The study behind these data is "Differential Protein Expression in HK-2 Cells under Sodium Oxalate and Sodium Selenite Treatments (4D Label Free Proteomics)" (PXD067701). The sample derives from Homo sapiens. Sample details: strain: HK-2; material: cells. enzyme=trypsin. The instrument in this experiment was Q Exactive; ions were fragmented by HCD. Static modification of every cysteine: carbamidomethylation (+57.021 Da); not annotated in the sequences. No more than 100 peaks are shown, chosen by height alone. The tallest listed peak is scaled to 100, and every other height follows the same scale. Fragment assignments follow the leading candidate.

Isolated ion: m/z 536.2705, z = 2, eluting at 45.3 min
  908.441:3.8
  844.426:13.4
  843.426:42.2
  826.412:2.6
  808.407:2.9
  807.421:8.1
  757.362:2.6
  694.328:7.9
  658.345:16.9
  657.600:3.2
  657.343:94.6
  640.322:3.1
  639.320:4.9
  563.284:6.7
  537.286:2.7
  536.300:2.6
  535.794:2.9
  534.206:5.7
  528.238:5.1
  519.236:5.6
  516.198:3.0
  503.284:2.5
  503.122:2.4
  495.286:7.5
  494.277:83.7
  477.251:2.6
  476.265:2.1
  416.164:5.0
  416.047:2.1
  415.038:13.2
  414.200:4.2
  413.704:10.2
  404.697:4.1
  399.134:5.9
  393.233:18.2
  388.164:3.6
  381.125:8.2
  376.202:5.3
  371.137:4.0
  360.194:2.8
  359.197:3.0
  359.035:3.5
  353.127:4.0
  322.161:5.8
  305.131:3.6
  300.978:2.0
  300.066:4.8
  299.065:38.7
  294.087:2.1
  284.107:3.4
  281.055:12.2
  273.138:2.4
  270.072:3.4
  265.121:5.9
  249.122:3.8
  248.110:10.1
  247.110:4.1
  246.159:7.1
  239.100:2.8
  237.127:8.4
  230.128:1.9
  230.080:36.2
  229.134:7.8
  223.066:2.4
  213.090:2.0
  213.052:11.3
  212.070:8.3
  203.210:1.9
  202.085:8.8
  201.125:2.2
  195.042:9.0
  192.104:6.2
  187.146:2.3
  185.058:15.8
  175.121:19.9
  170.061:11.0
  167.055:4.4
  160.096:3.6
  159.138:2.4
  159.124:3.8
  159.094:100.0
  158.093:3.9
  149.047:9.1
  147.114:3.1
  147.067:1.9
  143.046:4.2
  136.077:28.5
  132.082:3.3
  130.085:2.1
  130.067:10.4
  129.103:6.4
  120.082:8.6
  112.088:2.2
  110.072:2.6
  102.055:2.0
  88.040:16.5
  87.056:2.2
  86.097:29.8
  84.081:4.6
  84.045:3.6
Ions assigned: imm. K-NH3 = 84.081; imm. L/I = 86.097; imm. D = 88.040; imm. F = 120.082; y1-H2O = 129.103; y1-NH3 = 130.085; imm. Y = 136.077; y1 = 147.114; a2 = 237.127; b2-H2O = 247.110; b2 = 265.121; y5-H2O++ = 273.138; y3 = 359.197; b3-H2O = 360.194; y5 = 563.284; y6 = 694.328; y7 = 807.421; y8 = 908.441
Putative peptide: YTIMFGPDK [0.80]